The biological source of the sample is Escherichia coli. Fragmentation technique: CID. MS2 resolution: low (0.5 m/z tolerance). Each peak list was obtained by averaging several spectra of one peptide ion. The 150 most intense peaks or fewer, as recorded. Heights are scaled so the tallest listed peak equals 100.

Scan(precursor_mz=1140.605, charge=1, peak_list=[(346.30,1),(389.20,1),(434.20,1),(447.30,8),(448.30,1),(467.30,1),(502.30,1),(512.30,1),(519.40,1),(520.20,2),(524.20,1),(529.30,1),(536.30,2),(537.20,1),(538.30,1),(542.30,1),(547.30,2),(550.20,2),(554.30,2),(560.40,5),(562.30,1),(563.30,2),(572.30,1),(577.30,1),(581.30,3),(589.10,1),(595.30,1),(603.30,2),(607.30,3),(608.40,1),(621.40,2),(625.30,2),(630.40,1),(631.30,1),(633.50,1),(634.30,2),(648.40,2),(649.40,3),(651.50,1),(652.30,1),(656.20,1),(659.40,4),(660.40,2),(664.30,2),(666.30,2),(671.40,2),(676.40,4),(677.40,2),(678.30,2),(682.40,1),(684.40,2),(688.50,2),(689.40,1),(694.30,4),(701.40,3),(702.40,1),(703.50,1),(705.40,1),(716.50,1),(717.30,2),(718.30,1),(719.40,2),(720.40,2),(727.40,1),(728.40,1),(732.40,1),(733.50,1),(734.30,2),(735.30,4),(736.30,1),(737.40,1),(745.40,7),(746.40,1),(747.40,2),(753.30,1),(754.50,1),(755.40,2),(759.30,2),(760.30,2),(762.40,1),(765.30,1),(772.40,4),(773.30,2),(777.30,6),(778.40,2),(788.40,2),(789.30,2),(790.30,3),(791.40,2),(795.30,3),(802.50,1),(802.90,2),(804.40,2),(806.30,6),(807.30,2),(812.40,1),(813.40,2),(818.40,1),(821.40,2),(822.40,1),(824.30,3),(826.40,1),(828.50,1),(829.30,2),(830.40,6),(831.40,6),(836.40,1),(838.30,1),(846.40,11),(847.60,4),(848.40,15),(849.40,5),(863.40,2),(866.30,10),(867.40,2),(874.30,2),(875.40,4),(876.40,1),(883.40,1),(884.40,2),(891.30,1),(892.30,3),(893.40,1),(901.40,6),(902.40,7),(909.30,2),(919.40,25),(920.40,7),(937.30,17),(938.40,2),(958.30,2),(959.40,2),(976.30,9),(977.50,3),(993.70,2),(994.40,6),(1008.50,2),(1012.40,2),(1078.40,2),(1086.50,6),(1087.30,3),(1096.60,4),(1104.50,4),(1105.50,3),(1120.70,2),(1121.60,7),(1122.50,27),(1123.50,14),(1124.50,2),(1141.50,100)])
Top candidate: FFTGQITAAGK [99%]
Elemental formula: C53H81N13O15
Explained intensity: 34%
Backbone bonds with an ion: 8 of 10
From protein: NAD(P) transhydrogenase subunit alpha (pntA, P07001)
Location: 152-162
Organism: Escherichia coli
Fragment matches: 447.30 y5, 560.40 y6, 745.40 y8, 846.40 y9, 581.30 b5, 694.30 b6, 795.30 b7, 866.30 b8, 937.30 b9, 994.40 b10, 676.40 b6-18, 777.30 b7-18, 848.40 b8-18, 919.40 b9-18, 976.30 b10-18, 1122.50 precursor-18, 448.30 y5 13C, 677.40 b6-18 13C, 746.40 y8 13C, 778.40 b7-18 13C, 847.60 y9 13C, 849.40 b8-18 13C, 867.40 b8 13C, 920.40 b9-18 13C, 938.40 b9 13C